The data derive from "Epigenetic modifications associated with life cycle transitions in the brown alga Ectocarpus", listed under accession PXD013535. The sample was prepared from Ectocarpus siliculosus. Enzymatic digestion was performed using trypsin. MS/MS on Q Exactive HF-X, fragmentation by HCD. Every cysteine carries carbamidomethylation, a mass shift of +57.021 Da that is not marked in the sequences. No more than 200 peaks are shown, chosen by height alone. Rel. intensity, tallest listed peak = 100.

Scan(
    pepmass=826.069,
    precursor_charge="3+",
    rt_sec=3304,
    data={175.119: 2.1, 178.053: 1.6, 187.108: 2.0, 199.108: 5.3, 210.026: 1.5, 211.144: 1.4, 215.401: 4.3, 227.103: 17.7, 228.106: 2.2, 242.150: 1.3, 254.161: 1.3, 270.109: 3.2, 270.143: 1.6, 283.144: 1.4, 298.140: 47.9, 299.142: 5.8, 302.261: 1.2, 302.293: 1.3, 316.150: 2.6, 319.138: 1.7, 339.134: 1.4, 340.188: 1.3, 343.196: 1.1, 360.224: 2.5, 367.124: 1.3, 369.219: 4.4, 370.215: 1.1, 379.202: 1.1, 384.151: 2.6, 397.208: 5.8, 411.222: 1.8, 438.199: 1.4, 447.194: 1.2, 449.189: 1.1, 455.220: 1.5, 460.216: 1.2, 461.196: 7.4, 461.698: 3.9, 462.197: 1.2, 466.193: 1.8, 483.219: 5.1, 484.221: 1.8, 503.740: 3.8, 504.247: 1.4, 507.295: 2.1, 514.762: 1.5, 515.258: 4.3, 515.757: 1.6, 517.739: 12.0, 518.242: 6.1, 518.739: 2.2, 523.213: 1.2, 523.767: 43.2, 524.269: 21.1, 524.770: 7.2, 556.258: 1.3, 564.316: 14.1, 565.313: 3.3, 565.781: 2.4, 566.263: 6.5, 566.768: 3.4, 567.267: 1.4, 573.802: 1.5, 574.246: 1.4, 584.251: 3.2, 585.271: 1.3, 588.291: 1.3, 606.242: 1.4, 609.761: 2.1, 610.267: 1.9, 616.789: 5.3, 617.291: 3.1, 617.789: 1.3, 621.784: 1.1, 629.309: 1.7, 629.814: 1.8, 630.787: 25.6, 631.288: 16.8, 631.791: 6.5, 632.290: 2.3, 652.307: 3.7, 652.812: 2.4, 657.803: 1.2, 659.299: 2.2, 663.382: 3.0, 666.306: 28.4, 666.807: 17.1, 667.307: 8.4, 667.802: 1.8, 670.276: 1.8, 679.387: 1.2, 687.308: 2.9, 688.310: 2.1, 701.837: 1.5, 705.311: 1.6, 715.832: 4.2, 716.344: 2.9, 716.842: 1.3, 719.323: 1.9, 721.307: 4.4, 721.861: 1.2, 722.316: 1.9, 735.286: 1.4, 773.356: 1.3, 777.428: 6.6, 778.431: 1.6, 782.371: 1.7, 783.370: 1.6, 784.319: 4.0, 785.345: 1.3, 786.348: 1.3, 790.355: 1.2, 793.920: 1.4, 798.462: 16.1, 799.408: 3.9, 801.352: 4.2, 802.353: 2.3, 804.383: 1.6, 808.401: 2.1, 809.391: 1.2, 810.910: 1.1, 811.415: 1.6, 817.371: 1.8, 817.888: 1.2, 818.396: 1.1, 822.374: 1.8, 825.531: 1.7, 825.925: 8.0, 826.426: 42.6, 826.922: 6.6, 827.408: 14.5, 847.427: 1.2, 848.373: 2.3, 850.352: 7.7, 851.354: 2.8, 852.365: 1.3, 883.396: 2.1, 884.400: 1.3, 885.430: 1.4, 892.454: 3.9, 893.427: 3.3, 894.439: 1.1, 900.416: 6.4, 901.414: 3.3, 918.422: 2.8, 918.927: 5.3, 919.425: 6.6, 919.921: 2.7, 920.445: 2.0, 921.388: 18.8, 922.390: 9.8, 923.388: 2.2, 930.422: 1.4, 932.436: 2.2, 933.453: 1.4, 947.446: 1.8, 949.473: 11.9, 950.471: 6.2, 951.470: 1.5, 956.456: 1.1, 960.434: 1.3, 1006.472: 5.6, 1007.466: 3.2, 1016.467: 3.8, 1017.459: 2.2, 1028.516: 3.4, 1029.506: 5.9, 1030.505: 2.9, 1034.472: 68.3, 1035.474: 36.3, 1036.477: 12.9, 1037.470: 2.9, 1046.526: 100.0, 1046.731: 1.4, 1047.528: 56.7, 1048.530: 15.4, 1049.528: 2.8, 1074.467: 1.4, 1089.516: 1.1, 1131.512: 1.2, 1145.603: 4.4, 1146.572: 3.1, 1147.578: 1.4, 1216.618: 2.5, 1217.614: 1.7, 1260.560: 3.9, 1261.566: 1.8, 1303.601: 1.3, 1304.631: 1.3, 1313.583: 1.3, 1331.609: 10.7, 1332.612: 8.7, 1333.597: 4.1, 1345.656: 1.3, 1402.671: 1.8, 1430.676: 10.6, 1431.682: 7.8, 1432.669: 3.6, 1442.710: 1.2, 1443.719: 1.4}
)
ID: SVEMHHEALPEAVPGDNVGFNVK, probability 0.99
Elemental formula: C108H166N30O35S | Bond coverage: 19 of 22 | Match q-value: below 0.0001 | Protein match: Elongation factor 1-alpha (EEF1A2, D7FZS6) | Observed mass: 2475.185 Da
Peak identities:
mz,ion
187.11,b2
199.11,internal PE-CO
211.14,internal LP
227.10,internal PE
228.11,internal PE M+1
270.11,internal PGD
298.14,b3-H2O
299.14,b3-H2O M+1
316.15,b3
319.14,internal GFN
340.19,internal LPE
343.20,y3-NH3
360.22,y3
384.15,internal PGDN
397.21,internal PEAV
411.22,internal EALP
447.19,b4
461.20,b8^2+
461.70,b8^2+ M+1
462.20,b8^2+ M+2
483.22,internal PGDNV
484.22,internal PGDNV M+1
507.30,y4
514.76,y10-H2O^2+
515.26,y10-NH3^2+
515.76,y10-NH3^2+ M+1
517.74,b9^2+
518.24,b9^2+ M+1
518.74,b9^2+ M+2
523.77,y10^2+
524.27,y10^2+ M+1
524.77,y10^2+ M+2
556.26,a5
564.32,y5
566.26,b10^2+
566.77,b10^2+ M+1
567.27,b10^2+ M+2
584.25,b5
621.78,b11-H2O^2+
630.79,b11^2+
631.29,b11^2+ M+1
631.79,b11^2+ M+2
632.29,b11^2+ M+3
663.38,y6
666.31,b12^2+
666.81,b12^2+ M+1
667.31,b12^2+ M+2
715.83,b13^2+
721.31,b6
721.86,y14^2+
722.32,b6 M+1
777.43,y7
778.43,y7 M+1
850.35,b7
851.35,b7 M+1
892.45,y8
921.39,b8
922.39,b8 M+1
923.39,b8 M+2
932.44,y9-NH3
949.47,y9
950.47,y9 M+1
951.47,y9 M+2
1006.47,a9
1016.47,b9-H2O
1028.52,y10-H2O
1029.51,y10-NH3
1030.51,y10-NH3 M+1
1034.47,b9
1035.47,b9 M+1
1036.48,b9 M+2
1046.53,y10
1047.53,y10 M+1
1048.53,y10 M+2
1049.53,y10 M+3
1131.51,b10
1145.60,y11
1216.62,y12
1217.61,y12 M+1
1260.56,b11
1261.57,b11 M+1
1303.60,a12
1313.58,b12-H2O
1331.61,b12
1332.61,b12 M+1
1402.67,a13
1430.68,b13
1431.68,b13 M+1
1442.71,y14
1443.72,y14 M+1